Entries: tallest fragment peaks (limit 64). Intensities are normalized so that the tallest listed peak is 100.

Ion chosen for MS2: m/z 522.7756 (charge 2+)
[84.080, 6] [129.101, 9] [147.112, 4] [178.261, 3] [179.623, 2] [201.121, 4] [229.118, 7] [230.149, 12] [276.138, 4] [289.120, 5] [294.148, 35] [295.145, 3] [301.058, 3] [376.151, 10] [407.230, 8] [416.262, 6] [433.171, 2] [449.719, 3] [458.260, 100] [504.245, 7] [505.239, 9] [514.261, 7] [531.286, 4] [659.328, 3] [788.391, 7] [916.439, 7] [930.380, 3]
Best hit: KQEQDQIR
Certainty: fairly confident, 90%
Not ruled out: none in contention
PTMs: none | Mass error: +0.6 ppm | Intensity explained: 14% | Bonds covered: 4 of 7 | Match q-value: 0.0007 | Precursor neutral mass: 1043.537 Da | Residues the ladder does not order: E3-Q4, Q6-R8
Fragment assignments: 416.262 y3, 531.286 y4, 788.391 y6, 916.439 y7, 514.261 b4, 449.719 y7-H2O++, 84.080 K-NH3 immonium

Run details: Experimental condition: organism: Saccharomyces cerevisiae. Digested with trypsin. Frag. method: HCD.